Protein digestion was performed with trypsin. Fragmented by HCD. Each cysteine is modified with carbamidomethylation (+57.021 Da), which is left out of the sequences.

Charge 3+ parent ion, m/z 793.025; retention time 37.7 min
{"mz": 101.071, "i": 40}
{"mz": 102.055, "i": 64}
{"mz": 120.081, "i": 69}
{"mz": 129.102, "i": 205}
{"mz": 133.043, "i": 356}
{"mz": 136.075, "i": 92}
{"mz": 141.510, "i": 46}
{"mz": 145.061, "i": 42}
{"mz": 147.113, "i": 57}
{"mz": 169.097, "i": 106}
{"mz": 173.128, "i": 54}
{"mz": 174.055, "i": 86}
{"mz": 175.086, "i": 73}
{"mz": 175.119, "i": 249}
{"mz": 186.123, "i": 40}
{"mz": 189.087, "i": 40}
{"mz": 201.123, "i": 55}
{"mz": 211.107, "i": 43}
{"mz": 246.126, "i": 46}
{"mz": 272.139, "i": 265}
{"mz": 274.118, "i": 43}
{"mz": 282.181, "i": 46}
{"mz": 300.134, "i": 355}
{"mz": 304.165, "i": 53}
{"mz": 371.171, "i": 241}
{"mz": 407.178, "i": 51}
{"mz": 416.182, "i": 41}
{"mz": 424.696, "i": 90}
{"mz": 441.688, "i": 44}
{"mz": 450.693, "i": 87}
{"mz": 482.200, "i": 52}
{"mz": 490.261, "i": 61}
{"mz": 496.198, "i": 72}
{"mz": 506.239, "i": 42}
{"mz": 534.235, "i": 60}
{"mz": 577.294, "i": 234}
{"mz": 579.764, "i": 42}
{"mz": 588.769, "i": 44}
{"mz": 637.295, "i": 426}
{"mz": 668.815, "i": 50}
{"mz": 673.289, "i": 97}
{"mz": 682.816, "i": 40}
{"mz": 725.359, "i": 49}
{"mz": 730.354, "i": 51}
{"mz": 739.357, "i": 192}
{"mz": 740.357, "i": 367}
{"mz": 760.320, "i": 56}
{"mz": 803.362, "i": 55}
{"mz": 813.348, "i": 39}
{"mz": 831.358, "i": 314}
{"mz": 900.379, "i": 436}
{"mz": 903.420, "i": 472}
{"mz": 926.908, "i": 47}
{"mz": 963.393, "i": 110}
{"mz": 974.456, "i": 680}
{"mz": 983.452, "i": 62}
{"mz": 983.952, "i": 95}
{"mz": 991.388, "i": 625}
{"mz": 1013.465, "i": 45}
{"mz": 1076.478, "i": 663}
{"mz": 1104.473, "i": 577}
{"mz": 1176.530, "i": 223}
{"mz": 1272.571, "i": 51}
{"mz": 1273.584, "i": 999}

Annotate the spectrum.
imm(E) (102.055), imm(C(cam)) (133.043), imm(Y) (136.075), b2 (145.061), internal-TV-28 (173.128), y1 (175.119), internal-ST (189.087), internal-TV (201.123), internal-W[Oxidation]A-28 (246.126), internal-PW[Oxidation]-28 (272.139), internal-W[Oxidation]A (274.118), internal-PW[Oxidation] (300.134), internal-PW[Oxidation]A (371.171), b9-18(2+) (407.178), b9(2+) (416.182), y4 (490.261), b10(2+) (496.198), internal-PW[Oxidation]AY (534.235), y5 (577.294), y9-18(2+) (579.764), y9(2+) (588.769), y10(2+) (637.295), b7 (673.289), y6 (740.357), b8 (760.320), a9 (803.362), b9-18 (813.348), b9 (831.358), y7 (903.420), a10 (963.393), y8 (974.456), b10 (991.388), a11 (1076.478), b11 (1104.473), y9 (1176.530), y10 (1273.584)

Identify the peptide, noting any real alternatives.
SGAGREDSACIPW[Oxidation]AYYSTVDR
Confidence in the match: 0.90

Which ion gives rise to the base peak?
That's y10 at m/z 1273.584, in other words the last 10 residues (PWAYYSTVDR), charge 1+.

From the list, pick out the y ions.
y1, y4, y5, y6, y7, y8, y9 and y10.

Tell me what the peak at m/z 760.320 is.
The ion observed at m/z 760.320 is b8. It represents the first 8 residues (SGAGREDS), charge 1+.